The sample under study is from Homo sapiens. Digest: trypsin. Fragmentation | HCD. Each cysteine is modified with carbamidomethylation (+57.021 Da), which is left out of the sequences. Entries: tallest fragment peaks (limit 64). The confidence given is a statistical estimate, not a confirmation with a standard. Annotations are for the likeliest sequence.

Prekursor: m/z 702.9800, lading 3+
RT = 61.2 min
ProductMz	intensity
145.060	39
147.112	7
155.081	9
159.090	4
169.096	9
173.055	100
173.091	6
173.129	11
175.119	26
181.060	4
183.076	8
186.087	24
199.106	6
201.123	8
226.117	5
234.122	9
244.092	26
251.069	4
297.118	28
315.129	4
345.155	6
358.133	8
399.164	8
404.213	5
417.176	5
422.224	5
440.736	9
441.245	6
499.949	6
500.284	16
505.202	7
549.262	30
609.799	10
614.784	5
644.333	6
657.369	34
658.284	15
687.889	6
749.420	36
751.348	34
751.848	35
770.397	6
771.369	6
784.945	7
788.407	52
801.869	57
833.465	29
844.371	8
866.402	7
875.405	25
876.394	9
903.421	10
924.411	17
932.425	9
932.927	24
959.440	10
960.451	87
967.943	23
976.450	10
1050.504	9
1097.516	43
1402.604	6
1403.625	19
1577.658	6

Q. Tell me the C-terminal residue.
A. Arginine [R].

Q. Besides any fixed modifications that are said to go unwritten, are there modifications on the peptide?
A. Yes. Modification list: carbamylation on the N-terminus.

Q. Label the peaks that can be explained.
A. 145.060 a1 | 173.055 b1 | 173.129 TV-28 internal | 175.119 y1 | 186.087 AN internal | 201.123 TV internal | 226.117 PQ internal | 244.092 b2 | 358.133 b3 | 505.202 b4 | 549.262 y9^2 | 614.784 y10^2 | 657.369 y5 | 751.348 y13^2 | 751.848 y13^2 M+1 | 770.397 y6-18 | 788.407 y6 | 801.869 y14^2 | 866.402 y15-18^2 | 875.405 y15^2 | 932.425 y16^2 | 959.440 y17-17^2 | 960.451 y8 | 967.943 y17^2 | 1097.516 y9 | 1402.604 y12

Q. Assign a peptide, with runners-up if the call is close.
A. (+43.01)-EANFTVSSMHGDMPQKER 99%